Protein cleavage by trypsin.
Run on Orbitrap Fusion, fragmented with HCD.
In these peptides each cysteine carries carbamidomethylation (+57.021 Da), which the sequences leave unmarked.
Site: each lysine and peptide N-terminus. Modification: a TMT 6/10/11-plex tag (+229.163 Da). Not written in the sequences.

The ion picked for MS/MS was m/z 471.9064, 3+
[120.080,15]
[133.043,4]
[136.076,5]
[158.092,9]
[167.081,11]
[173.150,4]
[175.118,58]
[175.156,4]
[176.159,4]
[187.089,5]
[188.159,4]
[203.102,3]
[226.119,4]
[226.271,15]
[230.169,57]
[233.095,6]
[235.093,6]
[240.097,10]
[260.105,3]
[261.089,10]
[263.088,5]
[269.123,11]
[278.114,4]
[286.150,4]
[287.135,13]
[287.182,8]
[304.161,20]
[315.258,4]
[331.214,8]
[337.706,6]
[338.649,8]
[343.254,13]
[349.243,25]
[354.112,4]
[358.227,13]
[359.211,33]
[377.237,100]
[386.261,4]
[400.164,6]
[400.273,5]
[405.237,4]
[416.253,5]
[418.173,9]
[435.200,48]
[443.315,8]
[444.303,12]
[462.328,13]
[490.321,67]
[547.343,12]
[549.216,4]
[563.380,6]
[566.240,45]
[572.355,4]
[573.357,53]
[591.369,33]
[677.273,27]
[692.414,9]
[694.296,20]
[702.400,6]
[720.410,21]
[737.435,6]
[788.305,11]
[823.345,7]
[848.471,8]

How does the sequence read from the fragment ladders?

Charge 3+ and m/z 471.9064 put the neutral mass of the precursor at 1412.697 Da.

y ions in order from the C-terminus, measured from water plus a proton (19.018):
y1 175.118: +156.100 = R
y2 304.161: +129.043 = E
y3 435.200: +131.039 = M
y4 566.240: +131.040 = M
y5 694.296: +128.056 = Q
y6 823.345: +129.049 = E
Difference between MH+ and the last y ion: 590.36 = an unassigned stretch

From the N-terminus, the b series, with one proton (1.007) as its origin:
b1 377.237: +376.230 = F with the terminal +229.16
b2 490.321: +113.084 = L/I
b3 591.369: +101.048 = T
b4 720.410: +129.041 = E
b5 848.471: +128.061 = Q

The sequence assigned to this spectrum is FLTEQMMER, and its computed mass is 1412.699 Da. Telling L from I takes more than these masses.

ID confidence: high
Interpreted peaks: 175.118 y1, 304.161 y2, 435.200 y3, 566.240 y4, 694.296 y5, 823.345 y6, 377.237 b1, 490.321 b2, 591.369 b3, 720.410 b4, 848.471 b5, 158.092 y1-NH3, 286.150 y2-H2O, 287.135 y2-NH3, 418.173 y3-NH3, 549.216 y4-NH3, 677.273 y5-NH3, 338.649 y5-H2O²⁺, 573.357 b3-H2O, 702.400 b4-H2O, 349.243 a1, 462.328 a2, 692.414 a4, 233.095 ME-CO internal, 235.093 MM-CO internal, 260.105 QM internal, 261.089 ME internal, 263.088 MM internal, 120.080 immonium F, 230.169 tag ion